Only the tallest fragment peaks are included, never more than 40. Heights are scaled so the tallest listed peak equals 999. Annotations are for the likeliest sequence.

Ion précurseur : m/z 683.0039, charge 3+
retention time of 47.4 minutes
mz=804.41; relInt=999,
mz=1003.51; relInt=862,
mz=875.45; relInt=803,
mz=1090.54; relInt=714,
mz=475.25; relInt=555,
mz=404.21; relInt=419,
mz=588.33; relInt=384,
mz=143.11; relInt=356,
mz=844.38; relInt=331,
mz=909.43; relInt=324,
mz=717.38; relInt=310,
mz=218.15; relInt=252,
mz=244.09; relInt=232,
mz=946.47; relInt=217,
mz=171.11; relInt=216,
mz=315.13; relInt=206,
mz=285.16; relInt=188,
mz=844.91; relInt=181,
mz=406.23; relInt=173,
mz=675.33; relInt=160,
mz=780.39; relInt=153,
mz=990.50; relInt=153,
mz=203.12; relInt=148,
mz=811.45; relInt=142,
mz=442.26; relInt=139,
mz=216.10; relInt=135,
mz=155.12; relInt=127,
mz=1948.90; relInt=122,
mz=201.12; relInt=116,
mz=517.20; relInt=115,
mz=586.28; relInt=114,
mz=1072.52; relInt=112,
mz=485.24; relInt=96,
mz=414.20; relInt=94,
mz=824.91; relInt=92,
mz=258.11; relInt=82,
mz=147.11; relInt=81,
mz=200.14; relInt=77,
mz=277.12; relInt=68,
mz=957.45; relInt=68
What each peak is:
* 147.11 = y1
* 218.15 = y2
* 404.21 = y4
* 475.25 = y5
* 588.33 = y6
* 717.38 = y7
* 804.41 = y8
* 875.45 = y9
* 1003.51 = y11
* 1090.54 = y12
* 171.11 = b2
* 285.16 = b3
* 414.20 = b4
* 485.24 = b5
* 586.28 = b6
* 844.38 = b9
* 200.14 = y2-H2O
* 201.12 = y2-NH3
* 1072.52 = y12-H2O
* 216.10 = internal SGA
* 244.09 = internal NE
* 258.11 = internal AGE
* 315.13 = internal NEA
Best match: AVNEATSGNLSGAASELAGEAK - 99%
Mods: none
Formula: C83H139N25O35
Error: +1.6 ppm
Intensity explained: 73%
Bond coverage: 16 of 21
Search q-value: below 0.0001
Protein's organism: Sordaria macrospora

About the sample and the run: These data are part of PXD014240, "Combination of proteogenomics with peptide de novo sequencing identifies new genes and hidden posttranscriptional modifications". The sample was sourced from Sordaria macrospora. Recorded for this sample: strain: R19027 (wild type); genotype: wild type; genome: PRJNA391581; material: mycelium; time: 7 days; medium: BMM liquid medium; method: trypsin digestion, pH 8. Digestion was done with trypsin.